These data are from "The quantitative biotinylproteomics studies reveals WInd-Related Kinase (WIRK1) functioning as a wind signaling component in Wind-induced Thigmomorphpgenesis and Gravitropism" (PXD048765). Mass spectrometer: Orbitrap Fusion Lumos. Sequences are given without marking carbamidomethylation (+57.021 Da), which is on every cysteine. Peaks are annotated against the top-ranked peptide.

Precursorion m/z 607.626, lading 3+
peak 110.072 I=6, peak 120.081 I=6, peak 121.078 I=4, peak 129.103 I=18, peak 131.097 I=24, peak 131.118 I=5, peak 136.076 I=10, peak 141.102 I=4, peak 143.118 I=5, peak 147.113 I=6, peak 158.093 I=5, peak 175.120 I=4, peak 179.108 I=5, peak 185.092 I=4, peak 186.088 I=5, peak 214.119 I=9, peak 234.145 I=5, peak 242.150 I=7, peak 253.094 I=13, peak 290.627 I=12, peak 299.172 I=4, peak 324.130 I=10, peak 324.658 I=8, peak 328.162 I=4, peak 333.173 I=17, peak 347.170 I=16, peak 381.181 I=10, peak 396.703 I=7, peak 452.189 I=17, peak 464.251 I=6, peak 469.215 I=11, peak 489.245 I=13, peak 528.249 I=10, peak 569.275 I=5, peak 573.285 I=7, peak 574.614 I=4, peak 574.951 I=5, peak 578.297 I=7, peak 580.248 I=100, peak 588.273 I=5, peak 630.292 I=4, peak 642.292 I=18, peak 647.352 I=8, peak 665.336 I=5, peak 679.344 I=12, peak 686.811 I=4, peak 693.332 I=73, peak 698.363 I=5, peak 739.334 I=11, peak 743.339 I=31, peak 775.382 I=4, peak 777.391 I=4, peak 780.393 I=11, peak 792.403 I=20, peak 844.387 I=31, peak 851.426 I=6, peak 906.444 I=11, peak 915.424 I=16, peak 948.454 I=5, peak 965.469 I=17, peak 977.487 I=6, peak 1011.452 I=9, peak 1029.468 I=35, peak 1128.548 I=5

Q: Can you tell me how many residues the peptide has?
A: Residues: 16.

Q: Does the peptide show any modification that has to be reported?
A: Yes, record oxidation on M14.

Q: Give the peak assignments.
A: 147.113 -> y1; 234.145 -> y2; 381.181 -> y3; 528.249 -> y4; 642.292 -> y5; 743.339 -> y6; 844.387 -> y7; 915.424 -> y8; 1029.468 -> y9; 569.275 -> y15^3; 253.094 -> b2; 324.130 -> b3; 452.189 -> b4; 580.248 -> b5; 290.627 -> b5^2; 693.332 -> b6; 347.170 -> b6^2; 792.403 -> b7; 396.703 -> b7^2; 906.444 -> b8; 977.487 -> b9; 489.245 -> b9^2; 129.103 -> y1-18; 464.251 -> y4-64; 578.297 -> y5-64; 679.344 -> y6-64; 780.393 -> y7-64; 851.426 -> y8-64; 965.469 -> y9-64; 1011.452 -> y9-18; 665.336 -> a6; 158.093 -> int NA-28; 186.088 -> int NA; 214.119 -> int VN; 242.150 -> int QI; 328.162 -> int AQQ; 110.072 -> imm H; 120.081 -> imm F

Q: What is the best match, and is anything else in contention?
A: DHAQQIVNATTNFM[+15.9949]SK
How sure: 99%